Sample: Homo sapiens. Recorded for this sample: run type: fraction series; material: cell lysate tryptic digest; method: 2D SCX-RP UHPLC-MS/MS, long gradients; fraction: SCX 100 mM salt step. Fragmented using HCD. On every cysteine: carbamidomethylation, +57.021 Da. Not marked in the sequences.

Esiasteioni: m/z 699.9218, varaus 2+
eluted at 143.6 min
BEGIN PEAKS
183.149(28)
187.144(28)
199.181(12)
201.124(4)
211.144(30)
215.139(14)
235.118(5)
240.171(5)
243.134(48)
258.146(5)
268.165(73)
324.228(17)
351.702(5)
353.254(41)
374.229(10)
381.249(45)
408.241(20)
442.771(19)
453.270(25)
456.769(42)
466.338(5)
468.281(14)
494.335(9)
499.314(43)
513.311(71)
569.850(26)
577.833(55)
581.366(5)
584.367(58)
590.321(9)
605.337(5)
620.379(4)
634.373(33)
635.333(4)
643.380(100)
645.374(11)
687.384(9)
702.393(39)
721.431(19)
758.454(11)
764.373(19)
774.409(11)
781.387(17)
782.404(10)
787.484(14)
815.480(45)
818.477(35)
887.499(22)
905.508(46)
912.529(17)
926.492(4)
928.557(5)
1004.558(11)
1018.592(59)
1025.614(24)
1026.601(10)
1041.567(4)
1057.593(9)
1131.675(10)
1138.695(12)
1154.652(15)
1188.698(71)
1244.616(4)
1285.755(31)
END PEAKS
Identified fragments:
y3	374.229
y5	584.367
y6	721.431
y7	818.477
y8	905.508
y9	1018.592
y10	1131.675
y11	1188.698
y12	1285.755
y12 2+	643.380
b2	211.144
b3	268.165
b4	381.249
b5	494.335
b6	581.366
b8	815.480
b8 2+	408.241
b9	912.529
b9 2+	456.769
b10	1025.614
b10 2+	513.311
b11	1138.695
b11 2+	569.850
b12 2+	634.373
y2-H2O	243.134
y8-H2O	887.499
a2	183.149
a3	240.171
a4	353.254
a5	466.338
a8	787.484
internal LS	201.124
internal PH	235.118
internal PLL	324.228
internal PLLQ(+0.98)	453.270
internal PGLLS	468.281
internal PHPLLQ(+0.98)	687.384
Peptide matches:
  IPGLLSPHPLLQ(+0.98)L (99%)
Modified residues: deamidation on Q12 | Molecular formula: C67H111N15O17 | Bonds covered: 12 of 12 | Order not fixed by the main ion series: none